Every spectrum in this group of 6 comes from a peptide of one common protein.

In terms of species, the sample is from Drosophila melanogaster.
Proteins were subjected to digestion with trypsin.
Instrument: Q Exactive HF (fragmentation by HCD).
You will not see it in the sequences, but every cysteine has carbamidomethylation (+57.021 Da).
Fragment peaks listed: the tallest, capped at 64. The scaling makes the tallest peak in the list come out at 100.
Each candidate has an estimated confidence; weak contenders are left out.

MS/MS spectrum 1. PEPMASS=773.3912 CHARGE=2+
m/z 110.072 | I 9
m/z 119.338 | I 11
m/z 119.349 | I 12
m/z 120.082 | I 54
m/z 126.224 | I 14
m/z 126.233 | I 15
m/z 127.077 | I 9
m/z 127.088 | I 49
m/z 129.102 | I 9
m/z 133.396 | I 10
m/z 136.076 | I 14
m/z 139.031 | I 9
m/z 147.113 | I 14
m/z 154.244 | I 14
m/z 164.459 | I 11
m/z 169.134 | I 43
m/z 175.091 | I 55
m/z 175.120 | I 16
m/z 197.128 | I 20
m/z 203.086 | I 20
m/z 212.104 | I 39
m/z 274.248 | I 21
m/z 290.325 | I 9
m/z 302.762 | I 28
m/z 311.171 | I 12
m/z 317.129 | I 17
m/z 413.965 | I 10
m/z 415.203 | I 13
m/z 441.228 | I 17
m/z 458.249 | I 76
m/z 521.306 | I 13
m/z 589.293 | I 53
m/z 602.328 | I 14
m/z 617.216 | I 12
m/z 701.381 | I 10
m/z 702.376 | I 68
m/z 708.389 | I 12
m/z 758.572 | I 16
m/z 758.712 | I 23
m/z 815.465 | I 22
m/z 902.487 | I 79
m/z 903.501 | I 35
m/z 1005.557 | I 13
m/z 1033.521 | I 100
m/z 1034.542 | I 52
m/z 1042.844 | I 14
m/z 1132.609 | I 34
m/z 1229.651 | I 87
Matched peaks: 175.120 y1+, 458.249 y3+, 589.293 y4+, 702.376 y5+, 815.465 y6+, 902.487 y7+, 1033.521 y8+, 1132.609 y9+, 1229.651 y10+, 203.086 b2+, 317.129 b3+, 441.228 y3-NH3+, 175.091 a2+, 169.134 internal PV-CO, 197.128 internal PV, 212.104 internal NP, 311.171 internal NPV, 415.203 internal PVMS
Best candidate: AMNPVMSILMPWR
Estimated confidence: 0.99

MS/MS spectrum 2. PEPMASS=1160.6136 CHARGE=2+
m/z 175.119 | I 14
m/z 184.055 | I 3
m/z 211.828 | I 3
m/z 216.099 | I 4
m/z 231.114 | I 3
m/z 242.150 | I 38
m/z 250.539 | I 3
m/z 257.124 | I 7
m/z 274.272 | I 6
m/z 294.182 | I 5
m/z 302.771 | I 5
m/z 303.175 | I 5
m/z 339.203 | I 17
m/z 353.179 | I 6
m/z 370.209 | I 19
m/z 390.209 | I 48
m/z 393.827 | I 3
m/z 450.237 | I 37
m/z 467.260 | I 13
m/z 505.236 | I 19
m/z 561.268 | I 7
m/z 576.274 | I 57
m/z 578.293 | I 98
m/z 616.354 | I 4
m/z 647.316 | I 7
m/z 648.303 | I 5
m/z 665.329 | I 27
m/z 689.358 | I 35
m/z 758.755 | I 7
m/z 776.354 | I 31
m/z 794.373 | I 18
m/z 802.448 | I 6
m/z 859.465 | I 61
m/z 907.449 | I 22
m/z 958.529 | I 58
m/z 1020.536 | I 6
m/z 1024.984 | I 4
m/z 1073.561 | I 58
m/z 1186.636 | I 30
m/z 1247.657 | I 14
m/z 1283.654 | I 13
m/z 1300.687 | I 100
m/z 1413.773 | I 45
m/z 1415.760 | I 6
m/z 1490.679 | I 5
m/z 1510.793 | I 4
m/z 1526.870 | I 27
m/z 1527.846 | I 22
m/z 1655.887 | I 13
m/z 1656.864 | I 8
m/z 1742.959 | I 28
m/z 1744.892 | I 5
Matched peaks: 175.119 y1+, 303.175 y2+, 390.209 y3+, 505.236 y4+, 576.274 y5+, 689.358 y6+, 802.448 y7+, 859.465 y8+, 958.529 y9+, 1073.561 y10+, 1186.636 y11+, 1300.687 y12+, 1413.773 y13+, 1526.870 y14+, 1655.887 y15+, 450.237 b4+, 578.293 b5+, 665.329 b6+, 794.373 b7+, 907.449 b8+, 1020.536 b9+, 1247.657 b11+, 1283.654 y12-NH3+, 561.268 b5-NH3+, 647.316 b6-H2O+, 648.303 b6-NH3+, 776.354 b7-H2O+, 294.182 a3+, 216.099 internal QS, 242.150 internal LQ, 257.124 internal QQ, 339.203 internal PLQ, 370.209 internal LQQ, 467.260 internal PLQQ
Best candidate: (pyro)-QPLQQSELINLDVGLIADSQR
Estimated confidence: 0.99

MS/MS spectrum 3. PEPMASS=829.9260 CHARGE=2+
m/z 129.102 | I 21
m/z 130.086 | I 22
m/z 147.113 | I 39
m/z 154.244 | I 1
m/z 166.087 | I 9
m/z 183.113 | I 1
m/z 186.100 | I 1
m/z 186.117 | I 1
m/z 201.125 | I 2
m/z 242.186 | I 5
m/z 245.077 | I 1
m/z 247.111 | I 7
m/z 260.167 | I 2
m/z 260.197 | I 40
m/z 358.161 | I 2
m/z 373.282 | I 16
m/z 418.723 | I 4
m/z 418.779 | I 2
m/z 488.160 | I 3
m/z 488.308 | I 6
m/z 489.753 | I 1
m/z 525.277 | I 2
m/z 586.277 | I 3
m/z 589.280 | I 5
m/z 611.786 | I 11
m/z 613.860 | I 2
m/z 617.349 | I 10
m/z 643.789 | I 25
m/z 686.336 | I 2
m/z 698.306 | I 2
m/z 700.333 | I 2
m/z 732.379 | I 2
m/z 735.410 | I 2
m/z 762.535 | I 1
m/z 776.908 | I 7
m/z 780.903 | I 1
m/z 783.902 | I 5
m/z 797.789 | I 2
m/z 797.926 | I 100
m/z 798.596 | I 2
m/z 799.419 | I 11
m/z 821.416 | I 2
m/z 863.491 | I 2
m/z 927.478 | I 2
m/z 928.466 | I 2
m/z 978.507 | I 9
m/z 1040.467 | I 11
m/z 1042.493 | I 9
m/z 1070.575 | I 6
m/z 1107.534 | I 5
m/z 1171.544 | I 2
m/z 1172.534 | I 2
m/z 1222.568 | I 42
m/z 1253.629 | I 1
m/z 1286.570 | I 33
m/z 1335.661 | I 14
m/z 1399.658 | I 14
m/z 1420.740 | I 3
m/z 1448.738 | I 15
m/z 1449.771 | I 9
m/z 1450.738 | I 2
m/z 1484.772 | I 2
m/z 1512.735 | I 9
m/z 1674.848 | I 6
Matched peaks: 147.113 y1+, 260.197 y2+, 373.282 y3+, 488.308 y4+, 617.349 y5+, 732.379 y6+, 1070.575 y9+, 247.111 b2+, 589.280 b5+, 686.336 b6+, 799.419 b7+, 927.478 b8+, 1042.493 b9+, 1171.544 b10+, 586.277 b10++, 1286.570 b11+, 643.789 b11++, 1399.658 b12+, 700.333 b12++, 1512.735 b13+, 129.102 y1-H2O+, 130.086 y1-NH3+, 242.186 y2-H2O+, 183.113 b2-CH4SO+, 525.277 b5-CH4SO+, 978.507 b9-CH4SO+, 1222.568 b11-CH4SO+, 1335.661 b12-CH4SO+, 1448.738 b13-CH4SO+, 797.926 parent-CH4SO++, 821.416 parent-NH3++, 245.077 internal DE, 358.161 internal EDI, 488.160 internal QDED
Best candidate: VM(ox)GERPIQDEDILK
Estimated confidence: 0.99

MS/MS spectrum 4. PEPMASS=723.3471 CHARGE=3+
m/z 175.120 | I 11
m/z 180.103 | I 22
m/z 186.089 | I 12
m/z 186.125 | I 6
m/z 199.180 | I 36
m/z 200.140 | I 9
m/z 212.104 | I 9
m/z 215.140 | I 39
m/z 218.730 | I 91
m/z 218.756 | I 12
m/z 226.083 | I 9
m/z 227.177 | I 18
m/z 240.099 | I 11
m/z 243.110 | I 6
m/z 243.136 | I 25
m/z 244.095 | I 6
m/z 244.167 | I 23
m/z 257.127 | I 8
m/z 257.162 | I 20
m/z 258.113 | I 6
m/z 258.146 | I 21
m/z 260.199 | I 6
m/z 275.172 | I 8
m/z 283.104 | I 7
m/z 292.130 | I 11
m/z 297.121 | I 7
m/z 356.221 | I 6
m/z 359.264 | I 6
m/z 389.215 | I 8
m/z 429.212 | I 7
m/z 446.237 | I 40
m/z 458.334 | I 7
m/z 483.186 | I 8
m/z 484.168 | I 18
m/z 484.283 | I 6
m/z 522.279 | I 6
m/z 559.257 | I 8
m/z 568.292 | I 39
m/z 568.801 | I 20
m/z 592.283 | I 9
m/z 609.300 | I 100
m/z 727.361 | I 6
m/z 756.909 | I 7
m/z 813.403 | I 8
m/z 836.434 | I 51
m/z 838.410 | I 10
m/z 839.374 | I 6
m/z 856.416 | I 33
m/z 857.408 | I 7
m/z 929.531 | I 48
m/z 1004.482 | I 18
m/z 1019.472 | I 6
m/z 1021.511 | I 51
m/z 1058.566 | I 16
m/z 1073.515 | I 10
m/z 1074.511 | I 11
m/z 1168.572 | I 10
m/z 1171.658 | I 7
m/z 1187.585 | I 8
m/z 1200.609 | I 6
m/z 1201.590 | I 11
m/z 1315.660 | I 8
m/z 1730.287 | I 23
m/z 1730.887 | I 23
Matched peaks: 275.172 y2+, 389.215 y3+, 446.237 y4+, 609.300 y5+, 836.434 y7+, 1021.511 y9+, 227.177 b2+, 356.221 b3+, 484.283 b4+, 727.361 b6+, 856.416 b7+, 1019.472 b8+, 257.162 y2-H2O+, 258.146 y2-NH3+, 429.212 y4-NH3+, 592.283 y5-NH3+, 1004.482 y9-NH3+, 838.410 b7-H2O+, 839.374 b7-NH3+, 199.180 a2+
Best candidate: LLEQQDEYQGQNIYGNQK
Estimated confidence: 0.99

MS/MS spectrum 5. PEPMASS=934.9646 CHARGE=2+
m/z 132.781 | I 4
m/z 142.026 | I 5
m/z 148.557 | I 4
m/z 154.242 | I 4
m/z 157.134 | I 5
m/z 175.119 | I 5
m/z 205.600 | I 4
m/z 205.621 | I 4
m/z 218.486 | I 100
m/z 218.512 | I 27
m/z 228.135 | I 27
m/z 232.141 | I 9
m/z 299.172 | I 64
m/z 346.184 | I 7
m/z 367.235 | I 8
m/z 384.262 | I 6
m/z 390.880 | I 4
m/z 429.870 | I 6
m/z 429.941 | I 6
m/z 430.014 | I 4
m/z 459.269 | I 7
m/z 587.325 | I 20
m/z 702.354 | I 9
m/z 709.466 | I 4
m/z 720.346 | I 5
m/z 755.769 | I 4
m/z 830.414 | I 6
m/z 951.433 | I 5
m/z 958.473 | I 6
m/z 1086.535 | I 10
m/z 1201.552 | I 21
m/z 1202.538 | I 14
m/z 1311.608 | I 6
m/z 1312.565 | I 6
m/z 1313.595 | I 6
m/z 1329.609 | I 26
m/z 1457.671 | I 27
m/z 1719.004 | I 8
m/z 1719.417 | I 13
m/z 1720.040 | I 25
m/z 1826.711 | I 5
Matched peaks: 175.119 y1+, 232.141 y2+, 346.184 y3+, 459.269 y4+, 587.325 y5+, 702.354 y6+, 830.414 y7+, 958.473 y8+, 1086.535 y9+, 1201.552 y10+, 1329.609 y11+, 1457.671 y12+, 228.135 b2+, 299.172 b3+, 1311.608 y11-H2O+
Best candidate: LNAIQQDQQQDQLNGR
Estimated confidence: 0.99

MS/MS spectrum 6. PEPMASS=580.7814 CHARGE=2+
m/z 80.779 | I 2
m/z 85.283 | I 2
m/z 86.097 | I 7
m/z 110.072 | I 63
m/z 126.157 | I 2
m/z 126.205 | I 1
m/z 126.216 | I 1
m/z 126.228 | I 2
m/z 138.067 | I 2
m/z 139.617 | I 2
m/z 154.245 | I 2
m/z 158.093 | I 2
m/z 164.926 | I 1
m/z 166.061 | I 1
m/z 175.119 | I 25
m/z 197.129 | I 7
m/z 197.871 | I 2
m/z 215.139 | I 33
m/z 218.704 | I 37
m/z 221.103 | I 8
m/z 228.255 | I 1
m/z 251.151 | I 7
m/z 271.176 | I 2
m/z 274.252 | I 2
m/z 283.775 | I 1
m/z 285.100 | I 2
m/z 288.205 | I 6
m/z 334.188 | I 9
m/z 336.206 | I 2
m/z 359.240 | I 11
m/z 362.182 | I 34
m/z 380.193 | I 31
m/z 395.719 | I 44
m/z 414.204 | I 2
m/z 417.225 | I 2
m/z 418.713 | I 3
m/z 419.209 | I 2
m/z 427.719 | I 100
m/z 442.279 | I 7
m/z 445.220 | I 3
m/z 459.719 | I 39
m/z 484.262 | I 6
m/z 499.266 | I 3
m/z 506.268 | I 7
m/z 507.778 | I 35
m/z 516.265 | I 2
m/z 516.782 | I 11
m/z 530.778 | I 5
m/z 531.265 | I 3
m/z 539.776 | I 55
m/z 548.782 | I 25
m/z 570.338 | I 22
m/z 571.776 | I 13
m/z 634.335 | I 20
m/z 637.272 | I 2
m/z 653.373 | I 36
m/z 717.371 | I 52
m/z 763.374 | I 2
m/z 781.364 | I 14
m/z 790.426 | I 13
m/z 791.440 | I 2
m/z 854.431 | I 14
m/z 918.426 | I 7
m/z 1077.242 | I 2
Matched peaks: 175.119 y1+, 288.205 y2+, 359.240 y3+, 506.268 y4+, 634.335 y5+, 781.364 y6+, 918.426 y7+, 459.719 y7++, 516.265 y8++, 380.193 b3+, 158.093 y1-NH3+, 271.176 y2-NH3+, 442.279 y4-CH4SO+, 570.338 y5-CH4SO+, 717.371 y6-CH4SO+, 854.431 y7-CH4SO+, 427.719 y7-CH4SO++, 484.262 y8-CH4SO++, 362.182 b3-H2O+, 637.272 b5-H2O+, 215.139 a2+, 548.782 parent-CH4SO++, 571.776 parent-H2O++, 86.097 immonium L/I, 110.072 immonium H
Best candidate: EIHM(ox)QM(ox)ALR
Estimated confidence: 0.99

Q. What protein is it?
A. Fat-body protein 1 (Fbp1, Q04691).

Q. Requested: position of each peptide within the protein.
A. QPLQQSELINLDVGLIADSQR (53-73), AMNPVMSILMPWR (206-218), EIHMQMALR (219-227), LLEQQDEYQGQNIYGNQK (332-349), LNAIQQDQQQDQLNGR (415-430), VMGERPIQDEDILK (533-546).

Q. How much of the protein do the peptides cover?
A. 9% coverage, from 91 of 1029 residues.